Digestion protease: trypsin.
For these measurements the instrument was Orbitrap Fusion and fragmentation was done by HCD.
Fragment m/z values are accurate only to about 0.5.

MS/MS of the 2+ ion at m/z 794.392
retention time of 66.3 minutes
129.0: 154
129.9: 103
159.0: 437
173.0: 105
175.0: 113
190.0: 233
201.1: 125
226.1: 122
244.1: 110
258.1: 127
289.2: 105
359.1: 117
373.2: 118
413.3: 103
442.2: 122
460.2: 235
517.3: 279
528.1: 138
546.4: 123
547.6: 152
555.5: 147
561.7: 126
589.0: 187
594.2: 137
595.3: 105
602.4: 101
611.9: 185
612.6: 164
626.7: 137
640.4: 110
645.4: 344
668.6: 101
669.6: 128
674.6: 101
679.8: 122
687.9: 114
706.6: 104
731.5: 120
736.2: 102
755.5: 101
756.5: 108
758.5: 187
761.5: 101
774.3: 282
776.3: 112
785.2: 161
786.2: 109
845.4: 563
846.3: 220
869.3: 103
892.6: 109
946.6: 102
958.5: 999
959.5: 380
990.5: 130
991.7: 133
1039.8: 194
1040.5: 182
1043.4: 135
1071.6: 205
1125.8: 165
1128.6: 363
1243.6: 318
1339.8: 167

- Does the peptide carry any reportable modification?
  No.

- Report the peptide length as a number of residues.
  It contains 14 residues.

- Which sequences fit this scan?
  1. TGWDGILAEQLDNR (confidence 0.99)

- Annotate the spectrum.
  y8: 958.5
y7: 845.4
y8 iso1: 959.5
y10: 1128.6
y5: 645.4
y11: 1243.6
y6: 774.3
y4 or b5: 517.3
b4: 460.2
y7 iso1: 846.3
y9: 1071.6
b4-H2O: 442.2
y2: 289.2
a6: 602.4

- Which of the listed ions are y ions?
  y2, y5, y6, y7, y8, y9, y10 and y11.

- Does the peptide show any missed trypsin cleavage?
  No, none.

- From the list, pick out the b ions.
  b4.

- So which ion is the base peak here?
  m/z: 958.5 | Ion: y8 | Description: the last 8 residues (LAEQLDNR), charge 1+